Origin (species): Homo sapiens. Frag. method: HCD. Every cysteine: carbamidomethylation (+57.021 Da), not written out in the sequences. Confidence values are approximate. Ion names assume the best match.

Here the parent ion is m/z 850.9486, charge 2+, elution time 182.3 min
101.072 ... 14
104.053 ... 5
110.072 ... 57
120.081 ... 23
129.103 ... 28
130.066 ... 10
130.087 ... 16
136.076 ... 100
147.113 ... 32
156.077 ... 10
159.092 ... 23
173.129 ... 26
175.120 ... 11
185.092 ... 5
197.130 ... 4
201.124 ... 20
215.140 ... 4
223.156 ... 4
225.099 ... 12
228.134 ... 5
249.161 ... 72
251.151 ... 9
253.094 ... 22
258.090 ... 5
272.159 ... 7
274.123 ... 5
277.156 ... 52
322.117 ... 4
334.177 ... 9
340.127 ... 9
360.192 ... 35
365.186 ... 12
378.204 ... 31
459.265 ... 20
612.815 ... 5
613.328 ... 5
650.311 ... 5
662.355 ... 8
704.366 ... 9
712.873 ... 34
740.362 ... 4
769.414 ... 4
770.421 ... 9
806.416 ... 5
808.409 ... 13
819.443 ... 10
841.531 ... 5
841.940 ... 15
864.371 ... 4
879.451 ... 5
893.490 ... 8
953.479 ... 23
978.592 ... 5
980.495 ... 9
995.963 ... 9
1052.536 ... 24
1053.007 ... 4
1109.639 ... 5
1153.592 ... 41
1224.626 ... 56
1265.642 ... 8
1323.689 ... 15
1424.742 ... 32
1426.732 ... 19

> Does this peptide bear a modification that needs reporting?
No, none.

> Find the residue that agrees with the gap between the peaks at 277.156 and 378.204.
Taking the difference yields 101.048, in agreement with threonine (T), residue mass 101.048.

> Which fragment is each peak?
147.11 = y1 +K, 365.19 = y3 +SM, 650.31 = y6 +GPM, 806.42 = y7 +R, 953.48 = y8 +F, 1052.54 = y9 +V, 1153.59 = y10 +T, 1224.63 = y11 +A, 612.82 = y11++, 1323.69 = y12 +V, 662.36 = y12++, 1424.74 = y13 +T, 712.87 = y13++, 769.41 = y14++ +L, 277.16 = b2 +YL, 378.20 = b3 +T, 129.10 = y1-H2O, 130.09 = y1-NH3, 704.37 = y13-NH3++, 360.19 = b3-H2O, 459.27 = b4-H2O, 249.16 = a2, 841.94 = parent-H2O++, 173.13 = int TV-CO, 197.13 = int LT-H2O, 201.12 = int TV, 215.14 = int LT, 272.16 = int TVA, 104.05 = imm(M), 120.08 = imm(F), 136.08 = imm(Y)

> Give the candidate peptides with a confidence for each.
YLTVATVFRGPMSMK, 99%

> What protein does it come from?
Tubulin beta-6 chain (TUBB6, Q9BUF5), residues 310 to 324.

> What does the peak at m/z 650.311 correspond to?
Ion: y6. m/z: 650.311. Corresponds to the last 6 residues (GPMSMK), charge 1+.

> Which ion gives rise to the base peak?
The ion imm(Y) accounts for m/z 136.076: the immonium ion of tyrosine.